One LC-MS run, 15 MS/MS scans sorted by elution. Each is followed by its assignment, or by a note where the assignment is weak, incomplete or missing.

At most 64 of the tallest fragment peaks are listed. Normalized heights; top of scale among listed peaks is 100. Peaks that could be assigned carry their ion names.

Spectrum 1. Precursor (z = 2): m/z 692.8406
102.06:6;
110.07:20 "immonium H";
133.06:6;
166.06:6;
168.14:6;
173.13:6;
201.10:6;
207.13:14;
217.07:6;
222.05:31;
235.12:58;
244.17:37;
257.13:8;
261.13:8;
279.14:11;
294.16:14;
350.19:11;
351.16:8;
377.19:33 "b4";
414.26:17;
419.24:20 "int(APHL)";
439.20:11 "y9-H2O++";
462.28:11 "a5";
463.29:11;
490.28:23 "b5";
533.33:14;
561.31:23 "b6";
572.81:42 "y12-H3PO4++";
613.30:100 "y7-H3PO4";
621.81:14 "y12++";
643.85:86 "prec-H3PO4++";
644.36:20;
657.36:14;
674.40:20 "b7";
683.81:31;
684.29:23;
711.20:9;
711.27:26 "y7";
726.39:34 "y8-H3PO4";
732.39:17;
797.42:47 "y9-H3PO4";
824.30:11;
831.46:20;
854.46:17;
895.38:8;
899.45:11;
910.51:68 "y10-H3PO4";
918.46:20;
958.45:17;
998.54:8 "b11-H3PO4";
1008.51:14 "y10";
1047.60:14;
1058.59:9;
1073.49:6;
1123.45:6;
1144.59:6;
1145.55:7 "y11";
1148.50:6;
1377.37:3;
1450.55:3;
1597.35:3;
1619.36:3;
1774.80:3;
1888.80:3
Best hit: AAPHLALPS[+79.9663]ASGGR (60%) / AAPHLALPSAS[+79.9663]GGR (40%)

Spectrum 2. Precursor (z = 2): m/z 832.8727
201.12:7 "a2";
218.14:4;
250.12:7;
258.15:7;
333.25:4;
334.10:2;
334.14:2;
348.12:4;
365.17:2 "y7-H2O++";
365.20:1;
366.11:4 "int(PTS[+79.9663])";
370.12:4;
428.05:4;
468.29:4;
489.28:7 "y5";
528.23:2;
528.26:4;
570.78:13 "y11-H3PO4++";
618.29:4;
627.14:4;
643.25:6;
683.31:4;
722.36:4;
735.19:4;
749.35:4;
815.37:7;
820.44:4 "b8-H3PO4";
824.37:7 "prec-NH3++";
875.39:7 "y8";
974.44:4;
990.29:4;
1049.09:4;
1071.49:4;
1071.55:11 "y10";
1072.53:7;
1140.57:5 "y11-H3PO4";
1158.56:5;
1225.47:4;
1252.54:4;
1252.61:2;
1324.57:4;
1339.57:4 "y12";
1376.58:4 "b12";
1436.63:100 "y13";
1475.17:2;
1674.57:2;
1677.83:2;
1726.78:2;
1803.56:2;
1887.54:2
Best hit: DIPTS[+79.9663]PVQEEAEAAK (90%) / DIPT[+79.9663]SPVQEEAEAAK (5%)
Mods: phosphorylation on S5 | Share of listed intensity explained: 54% | Order not fixed by the main ion series: D1-I2, T4-S5, P6-V7, Q8-E10, A11-E12, A13-K15

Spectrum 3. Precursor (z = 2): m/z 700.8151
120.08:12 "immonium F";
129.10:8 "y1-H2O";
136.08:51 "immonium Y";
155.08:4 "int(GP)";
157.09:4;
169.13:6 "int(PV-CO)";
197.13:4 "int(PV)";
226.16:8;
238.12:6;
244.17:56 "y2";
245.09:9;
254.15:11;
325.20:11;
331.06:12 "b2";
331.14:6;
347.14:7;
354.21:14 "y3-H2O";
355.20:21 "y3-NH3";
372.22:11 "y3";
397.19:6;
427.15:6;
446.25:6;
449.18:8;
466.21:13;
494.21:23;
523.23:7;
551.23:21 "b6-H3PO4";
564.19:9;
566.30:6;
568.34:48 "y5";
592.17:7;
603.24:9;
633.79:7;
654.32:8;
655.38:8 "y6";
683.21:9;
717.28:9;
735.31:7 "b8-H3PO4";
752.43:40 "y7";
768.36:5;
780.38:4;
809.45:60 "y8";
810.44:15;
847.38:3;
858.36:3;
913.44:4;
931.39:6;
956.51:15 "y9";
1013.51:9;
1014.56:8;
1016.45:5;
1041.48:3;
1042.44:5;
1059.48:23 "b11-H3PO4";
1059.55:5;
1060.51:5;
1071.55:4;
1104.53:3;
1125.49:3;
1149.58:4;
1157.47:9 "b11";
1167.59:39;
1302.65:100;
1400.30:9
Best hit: YS[+79.9663]GGFGPSPVQPK (99%)
Mods: phosphorylation on S2 | Share of listed intensity explained: 50% | Order not fixed by the main ion series: Y1-S2, P9-V10, P12-K13

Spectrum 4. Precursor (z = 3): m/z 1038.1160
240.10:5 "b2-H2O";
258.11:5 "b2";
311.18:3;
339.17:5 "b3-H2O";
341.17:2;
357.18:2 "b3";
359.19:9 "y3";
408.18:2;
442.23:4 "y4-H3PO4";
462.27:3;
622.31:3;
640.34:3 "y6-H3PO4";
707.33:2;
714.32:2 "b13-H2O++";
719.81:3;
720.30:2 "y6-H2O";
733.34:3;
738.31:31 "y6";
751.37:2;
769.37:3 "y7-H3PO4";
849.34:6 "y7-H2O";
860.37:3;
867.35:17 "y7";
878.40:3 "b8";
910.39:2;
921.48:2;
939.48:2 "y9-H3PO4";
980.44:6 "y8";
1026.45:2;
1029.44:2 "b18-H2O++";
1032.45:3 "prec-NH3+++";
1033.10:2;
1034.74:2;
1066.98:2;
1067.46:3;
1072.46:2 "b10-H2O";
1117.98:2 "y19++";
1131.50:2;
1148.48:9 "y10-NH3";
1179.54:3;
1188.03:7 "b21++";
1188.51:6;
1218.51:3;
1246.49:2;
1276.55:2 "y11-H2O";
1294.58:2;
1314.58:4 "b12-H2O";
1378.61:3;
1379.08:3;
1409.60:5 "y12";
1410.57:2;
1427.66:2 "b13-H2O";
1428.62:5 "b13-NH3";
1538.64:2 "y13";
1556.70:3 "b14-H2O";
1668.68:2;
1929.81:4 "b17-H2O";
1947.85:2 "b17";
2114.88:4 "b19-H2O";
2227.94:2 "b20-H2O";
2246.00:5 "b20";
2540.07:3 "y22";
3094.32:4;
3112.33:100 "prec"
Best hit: EQVSEPHAPDQNLEEDEQGIEPTT[+79.9663]PDK (95%)
Mods: phosphorylation on T24 | Share of listed intensity explained: 79% | Order not fixed by the main ion series: E1-Q2, S4-E5, P6-A8, P9-E14, D16-E17, Q18-G19, P22-T24, P25-K27

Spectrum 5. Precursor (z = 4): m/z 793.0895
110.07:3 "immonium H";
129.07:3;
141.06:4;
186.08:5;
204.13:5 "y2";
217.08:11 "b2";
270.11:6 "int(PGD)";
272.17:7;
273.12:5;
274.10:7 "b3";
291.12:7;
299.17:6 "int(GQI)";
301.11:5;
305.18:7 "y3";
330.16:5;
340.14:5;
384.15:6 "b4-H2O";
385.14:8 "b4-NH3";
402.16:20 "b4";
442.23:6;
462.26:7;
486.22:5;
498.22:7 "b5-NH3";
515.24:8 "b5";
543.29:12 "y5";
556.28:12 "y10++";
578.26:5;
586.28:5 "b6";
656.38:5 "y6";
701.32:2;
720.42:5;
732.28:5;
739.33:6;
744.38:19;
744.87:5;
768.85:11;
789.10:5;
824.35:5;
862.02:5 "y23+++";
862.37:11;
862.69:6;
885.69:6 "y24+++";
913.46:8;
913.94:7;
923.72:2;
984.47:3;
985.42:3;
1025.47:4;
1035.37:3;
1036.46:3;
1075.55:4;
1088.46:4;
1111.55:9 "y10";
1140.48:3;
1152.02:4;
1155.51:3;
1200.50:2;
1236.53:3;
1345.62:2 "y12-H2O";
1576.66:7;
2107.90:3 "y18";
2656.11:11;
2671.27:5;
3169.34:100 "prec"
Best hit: TDGQIANAGSM[+15.9949]S[+79.9663]DPEHVDHPGDWLTHTGK (50%) / TDGQIANAGS[+79.9663]M[+15.9949]SDPEHVDHPGDWLTHTGK (35%)

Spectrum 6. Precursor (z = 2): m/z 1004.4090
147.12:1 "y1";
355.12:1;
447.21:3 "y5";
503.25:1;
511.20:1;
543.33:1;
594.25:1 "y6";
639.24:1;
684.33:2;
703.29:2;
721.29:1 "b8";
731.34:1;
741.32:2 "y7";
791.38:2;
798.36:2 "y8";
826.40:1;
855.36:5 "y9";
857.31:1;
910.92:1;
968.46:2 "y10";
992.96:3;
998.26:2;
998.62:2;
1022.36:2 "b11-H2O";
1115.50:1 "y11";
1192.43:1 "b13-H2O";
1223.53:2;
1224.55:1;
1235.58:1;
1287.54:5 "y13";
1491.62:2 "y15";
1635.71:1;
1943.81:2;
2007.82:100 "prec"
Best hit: EGGESGGFGDM[+15.9949]LGGFM[+15.9949]GGGEK (99%)
Mods: oxidation on M11 and oxidation on M16 | Share of listed intensity explained: 81% | Order not fixed by the main ion series: E1-G6, G7-F8, G9-D10, G17-E20

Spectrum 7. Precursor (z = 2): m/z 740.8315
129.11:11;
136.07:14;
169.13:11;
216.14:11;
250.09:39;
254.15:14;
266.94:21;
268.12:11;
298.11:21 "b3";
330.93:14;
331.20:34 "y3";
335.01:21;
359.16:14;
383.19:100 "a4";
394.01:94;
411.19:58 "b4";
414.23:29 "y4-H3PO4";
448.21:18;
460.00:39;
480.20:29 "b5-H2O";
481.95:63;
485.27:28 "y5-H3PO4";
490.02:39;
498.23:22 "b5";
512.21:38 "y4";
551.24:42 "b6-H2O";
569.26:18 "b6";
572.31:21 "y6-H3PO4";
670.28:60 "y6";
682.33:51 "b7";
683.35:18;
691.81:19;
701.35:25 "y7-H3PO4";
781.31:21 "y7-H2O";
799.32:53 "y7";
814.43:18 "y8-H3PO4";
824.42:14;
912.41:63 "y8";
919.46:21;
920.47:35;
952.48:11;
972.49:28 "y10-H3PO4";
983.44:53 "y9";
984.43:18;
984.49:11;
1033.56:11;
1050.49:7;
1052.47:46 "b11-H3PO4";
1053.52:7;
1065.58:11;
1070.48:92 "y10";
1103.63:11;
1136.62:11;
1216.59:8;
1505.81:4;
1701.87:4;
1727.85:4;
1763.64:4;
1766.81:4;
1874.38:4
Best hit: [-17.0265]-QADISALESAT[+79.9663]PSK (90%) / [-17.0265]-QADISALESATPS[+79.9663]K (10%)
Mods: cyclisation to pyroglutamate on the N-terminus and phosphorylation on T11 | Share of listed intensity explained: 59% | Order not fixed by the main ion series: Q1-D3, S9-A10, P12-K14

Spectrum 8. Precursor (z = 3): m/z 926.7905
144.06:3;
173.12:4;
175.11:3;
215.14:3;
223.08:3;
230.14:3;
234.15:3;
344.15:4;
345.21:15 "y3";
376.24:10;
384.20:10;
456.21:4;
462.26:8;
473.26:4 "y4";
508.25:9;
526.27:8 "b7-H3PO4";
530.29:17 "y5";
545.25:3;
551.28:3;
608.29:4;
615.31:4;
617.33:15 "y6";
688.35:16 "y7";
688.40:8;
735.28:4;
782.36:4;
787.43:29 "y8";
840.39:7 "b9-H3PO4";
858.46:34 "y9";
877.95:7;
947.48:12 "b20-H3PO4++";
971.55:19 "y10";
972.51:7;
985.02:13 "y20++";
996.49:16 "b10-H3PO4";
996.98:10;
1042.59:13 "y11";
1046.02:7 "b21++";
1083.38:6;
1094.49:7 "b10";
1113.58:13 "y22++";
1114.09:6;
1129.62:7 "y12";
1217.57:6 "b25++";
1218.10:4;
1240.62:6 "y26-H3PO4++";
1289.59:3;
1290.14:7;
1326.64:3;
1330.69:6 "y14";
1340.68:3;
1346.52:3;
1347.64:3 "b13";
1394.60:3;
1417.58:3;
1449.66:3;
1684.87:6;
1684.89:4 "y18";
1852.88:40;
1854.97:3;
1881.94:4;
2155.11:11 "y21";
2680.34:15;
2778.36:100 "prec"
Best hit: TVS[+79.9663]GGAAWQRPGVTNSSALAVASGQPTK (75%) / T[+79.9663]VSGGAAWQRPGVTNSSALAVASGQPTK (20%)

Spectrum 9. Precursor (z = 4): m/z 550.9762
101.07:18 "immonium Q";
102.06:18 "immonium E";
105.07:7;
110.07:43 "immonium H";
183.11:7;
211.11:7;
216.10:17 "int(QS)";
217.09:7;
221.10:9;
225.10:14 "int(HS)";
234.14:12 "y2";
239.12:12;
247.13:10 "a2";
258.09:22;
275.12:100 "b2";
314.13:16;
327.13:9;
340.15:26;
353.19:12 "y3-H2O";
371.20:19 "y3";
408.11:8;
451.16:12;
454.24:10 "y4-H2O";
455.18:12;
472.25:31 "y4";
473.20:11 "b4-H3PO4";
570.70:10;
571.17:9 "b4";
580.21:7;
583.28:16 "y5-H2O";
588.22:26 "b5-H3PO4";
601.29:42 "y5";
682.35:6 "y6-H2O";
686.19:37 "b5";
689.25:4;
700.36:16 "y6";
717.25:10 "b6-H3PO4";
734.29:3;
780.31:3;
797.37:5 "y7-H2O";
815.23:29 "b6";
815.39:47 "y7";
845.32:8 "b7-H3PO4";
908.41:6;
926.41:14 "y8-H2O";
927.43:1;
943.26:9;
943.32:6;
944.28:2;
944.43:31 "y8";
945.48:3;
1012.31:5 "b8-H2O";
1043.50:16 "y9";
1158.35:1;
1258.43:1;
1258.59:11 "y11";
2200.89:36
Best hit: HHT[+79.9663]DDEQSQVEDVETHSK (99%)
Mods: phosphorylation on T3 | Share of listed intensity explained: 72% | Order not fixed by the main ion series: T3-D4, S8-Q9, S17-K18

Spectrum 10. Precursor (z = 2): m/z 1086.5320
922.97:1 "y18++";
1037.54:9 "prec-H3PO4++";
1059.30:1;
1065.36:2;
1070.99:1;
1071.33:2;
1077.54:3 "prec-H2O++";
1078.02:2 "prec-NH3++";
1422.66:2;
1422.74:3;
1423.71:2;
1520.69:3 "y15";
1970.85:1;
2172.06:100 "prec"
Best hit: GGVNPVKPGTNQPGT[+79.9663]LQGGGTR (25%) / GGVNPVKPGTNQPGTLQGGGT[+79.9663]R (20%) / GGVNPVKPGT[+79.9663]NQPGTLQGGGTR (10%)

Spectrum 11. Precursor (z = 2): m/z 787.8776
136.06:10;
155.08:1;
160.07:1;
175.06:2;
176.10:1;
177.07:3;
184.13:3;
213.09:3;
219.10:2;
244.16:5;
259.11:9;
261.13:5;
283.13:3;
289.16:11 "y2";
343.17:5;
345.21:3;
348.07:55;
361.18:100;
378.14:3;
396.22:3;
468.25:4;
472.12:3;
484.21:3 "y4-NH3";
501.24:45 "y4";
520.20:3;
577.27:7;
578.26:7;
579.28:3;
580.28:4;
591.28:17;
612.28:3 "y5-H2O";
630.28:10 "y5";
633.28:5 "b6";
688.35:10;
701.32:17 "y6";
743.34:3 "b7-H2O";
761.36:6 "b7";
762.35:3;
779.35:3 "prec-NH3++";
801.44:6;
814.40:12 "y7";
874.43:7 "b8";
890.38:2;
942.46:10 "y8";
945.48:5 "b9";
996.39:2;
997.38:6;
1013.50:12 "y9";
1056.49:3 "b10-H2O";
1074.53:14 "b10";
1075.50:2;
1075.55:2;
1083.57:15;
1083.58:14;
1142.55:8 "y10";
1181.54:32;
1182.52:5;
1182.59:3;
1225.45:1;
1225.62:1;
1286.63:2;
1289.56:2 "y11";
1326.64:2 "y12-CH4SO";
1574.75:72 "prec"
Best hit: IATM[+15.9949]EAQLAEPDNR (99%)
Mods: oxidation on M4 | Share of listed intensity explained: 41% | Order not fixed by the main ion series: I1-T3, P11-D12, N13-R14

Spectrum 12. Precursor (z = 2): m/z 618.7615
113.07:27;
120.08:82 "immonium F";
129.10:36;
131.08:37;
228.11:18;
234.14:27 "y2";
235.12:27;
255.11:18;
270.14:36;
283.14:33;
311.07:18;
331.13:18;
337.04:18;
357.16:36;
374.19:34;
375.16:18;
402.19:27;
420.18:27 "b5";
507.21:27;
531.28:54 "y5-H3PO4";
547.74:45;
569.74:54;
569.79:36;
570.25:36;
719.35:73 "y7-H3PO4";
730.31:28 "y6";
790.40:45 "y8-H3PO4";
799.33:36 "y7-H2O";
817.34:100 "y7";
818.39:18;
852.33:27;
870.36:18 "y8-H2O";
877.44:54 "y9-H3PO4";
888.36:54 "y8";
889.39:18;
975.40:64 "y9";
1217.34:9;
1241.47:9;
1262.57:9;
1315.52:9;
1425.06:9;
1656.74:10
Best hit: GGFSASTDS[+79.9663]LSK (85%) / GGFSASTDSLS[+79.9663]K (10%)
Mods: phosphorylation on S9 | Share of listed intensity explained: 48% | Order not fixed by the main ion series: G1-F3, T7-L10, S11-K12

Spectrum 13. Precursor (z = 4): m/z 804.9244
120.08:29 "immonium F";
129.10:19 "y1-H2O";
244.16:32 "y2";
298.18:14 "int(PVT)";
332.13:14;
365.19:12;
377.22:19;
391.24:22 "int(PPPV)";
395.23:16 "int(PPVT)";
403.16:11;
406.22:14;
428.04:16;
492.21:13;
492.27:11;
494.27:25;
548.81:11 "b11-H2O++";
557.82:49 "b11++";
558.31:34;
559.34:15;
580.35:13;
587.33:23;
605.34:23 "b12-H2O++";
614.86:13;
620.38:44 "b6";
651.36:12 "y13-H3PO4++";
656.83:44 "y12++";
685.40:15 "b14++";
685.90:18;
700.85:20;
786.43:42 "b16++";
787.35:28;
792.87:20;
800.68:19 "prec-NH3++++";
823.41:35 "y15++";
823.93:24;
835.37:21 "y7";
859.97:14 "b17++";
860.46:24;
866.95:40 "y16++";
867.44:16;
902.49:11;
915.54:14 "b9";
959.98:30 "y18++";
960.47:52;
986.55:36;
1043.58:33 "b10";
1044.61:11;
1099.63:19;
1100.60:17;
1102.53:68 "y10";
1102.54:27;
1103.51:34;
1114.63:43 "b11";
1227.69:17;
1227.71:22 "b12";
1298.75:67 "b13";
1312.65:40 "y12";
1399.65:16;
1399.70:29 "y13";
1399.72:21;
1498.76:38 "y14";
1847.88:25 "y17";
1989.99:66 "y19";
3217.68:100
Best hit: KPPPVTPPTQAIAADSFVSPLPGIHSISS[+79.9663]PK (60%) / KPPPVTPPTQAIAADSFVSPLPGIHSIS[+79.9663]SPK (20%) / KPPPVTPPTQAIAADSFVSPLPGIHS[+79.9663]ISSPK (15%)

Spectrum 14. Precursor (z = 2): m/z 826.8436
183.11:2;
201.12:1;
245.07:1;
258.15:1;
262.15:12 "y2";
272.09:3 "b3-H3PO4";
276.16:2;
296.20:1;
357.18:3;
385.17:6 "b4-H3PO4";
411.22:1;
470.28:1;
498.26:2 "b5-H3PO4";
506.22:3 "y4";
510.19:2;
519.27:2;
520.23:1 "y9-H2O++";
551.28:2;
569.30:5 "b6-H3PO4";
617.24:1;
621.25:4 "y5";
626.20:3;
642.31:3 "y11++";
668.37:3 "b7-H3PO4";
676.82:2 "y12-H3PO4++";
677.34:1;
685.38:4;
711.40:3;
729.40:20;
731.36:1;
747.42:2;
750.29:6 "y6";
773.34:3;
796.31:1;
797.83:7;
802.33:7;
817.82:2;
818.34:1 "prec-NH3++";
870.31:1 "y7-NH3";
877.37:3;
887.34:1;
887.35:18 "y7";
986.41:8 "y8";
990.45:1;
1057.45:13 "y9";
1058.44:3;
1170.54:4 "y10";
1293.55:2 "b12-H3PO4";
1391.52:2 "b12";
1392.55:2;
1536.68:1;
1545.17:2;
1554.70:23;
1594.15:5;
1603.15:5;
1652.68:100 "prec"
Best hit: SDS[+79.9663]LLAVHEDEDSR (70%) / S[+79.9663]DSLLAVHEDEDSR (25%)

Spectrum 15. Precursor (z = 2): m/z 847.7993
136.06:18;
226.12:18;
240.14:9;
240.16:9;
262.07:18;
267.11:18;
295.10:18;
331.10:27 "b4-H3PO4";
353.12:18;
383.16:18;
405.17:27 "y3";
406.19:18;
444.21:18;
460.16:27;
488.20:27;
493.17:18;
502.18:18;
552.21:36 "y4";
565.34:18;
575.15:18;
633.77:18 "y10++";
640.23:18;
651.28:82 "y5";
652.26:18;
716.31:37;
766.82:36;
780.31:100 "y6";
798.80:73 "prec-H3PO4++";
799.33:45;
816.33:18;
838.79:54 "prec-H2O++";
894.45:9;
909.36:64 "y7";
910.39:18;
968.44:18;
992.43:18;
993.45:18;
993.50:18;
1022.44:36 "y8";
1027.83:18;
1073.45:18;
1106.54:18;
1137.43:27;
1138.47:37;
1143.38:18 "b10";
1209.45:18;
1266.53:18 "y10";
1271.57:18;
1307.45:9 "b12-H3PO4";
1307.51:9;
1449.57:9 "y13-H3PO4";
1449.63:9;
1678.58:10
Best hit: M[+15.9949]GGS[+79.9663]EDLEEVM[+15.9949]DDR (99%)
Mods: oxidation on M1, phosphorylation on S4 and oxidation on M11 | Share of listed intensity explained: 43% | Order not fixed by the main ion series: M1-S4, E5-D6, D12-R14

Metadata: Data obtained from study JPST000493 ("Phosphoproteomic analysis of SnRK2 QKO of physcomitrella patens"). Conditions of this sample: organism: Physcomitrella patens. Proteolysis was carried out with trypsin. Data were collected on TripleTOF 5600.